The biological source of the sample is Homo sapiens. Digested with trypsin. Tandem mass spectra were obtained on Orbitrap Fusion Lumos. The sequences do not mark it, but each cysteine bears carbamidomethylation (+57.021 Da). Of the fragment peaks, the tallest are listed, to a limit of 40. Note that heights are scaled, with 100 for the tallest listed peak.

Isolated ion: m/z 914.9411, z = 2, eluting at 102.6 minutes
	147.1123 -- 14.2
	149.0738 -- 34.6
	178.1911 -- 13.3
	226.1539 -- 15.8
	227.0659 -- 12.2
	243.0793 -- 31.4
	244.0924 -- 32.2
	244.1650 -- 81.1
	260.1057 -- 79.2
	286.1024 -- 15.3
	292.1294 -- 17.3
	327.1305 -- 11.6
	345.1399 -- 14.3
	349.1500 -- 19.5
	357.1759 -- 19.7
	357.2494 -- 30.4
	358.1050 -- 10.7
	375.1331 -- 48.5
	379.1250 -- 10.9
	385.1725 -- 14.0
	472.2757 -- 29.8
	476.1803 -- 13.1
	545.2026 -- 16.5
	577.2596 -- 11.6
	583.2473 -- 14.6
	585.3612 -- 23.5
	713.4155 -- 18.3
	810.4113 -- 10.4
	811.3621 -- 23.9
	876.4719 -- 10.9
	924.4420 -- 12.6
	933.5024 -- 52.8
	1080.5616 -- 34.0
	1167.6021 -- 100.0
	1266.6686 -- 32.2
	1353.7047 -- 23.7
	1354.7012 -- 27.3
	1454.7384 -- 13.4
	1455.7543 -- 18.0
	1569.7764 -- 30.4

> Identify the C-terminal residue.
Lysine, written K.

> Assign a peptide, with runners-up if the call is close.
MQDTSVSFGYQLDLPK (prob. 99%)

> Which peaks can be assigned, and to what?
* 147.1123 = y1
* 226.1539 = y2-H2O
* 243.0793 = b2-NH3
* 244.0924 = internal QD
* 244.1650 = y2
* 260.1057 = b2
* 292.1294 = internal YQ
* 327.1305 = internal QDT-H2O
* 345.1399 = internal QDT
* 349.1500 = internal GYQ
* 357.1759 = internal QLD
* 357.2494 = y3
* 358.1050 = b3-NH3
* 375.1331 = b3
* 472.2757 = y4
* 476.1803 = b4
* 545.2026 = b5-H2O
* 585.3612 = y5
* 713.4155 = y6
* 933.5024 = y8
* 1080.5616 = y9
* 1167.6021 = y10
* 1266.6686 = y11
* 1353.7047 = y12
* 1354.7012 = y12 isotope
* 1454.7384 = y13
* 1455.7543 = y13 isotope
* 1569.7764 = y14

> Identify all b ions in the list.
b2, b3 and b4.

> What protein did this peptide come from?
Mitochondrial import receptor subunit TOM40 homolog (TOMM40, O96008), residues 294 to 309.

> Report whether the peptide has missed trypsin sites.
No, none.

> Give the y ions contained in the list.
y1, y2, y3, y4, y5, y6, y8, y9, y10, y11, y12, y13 and y14.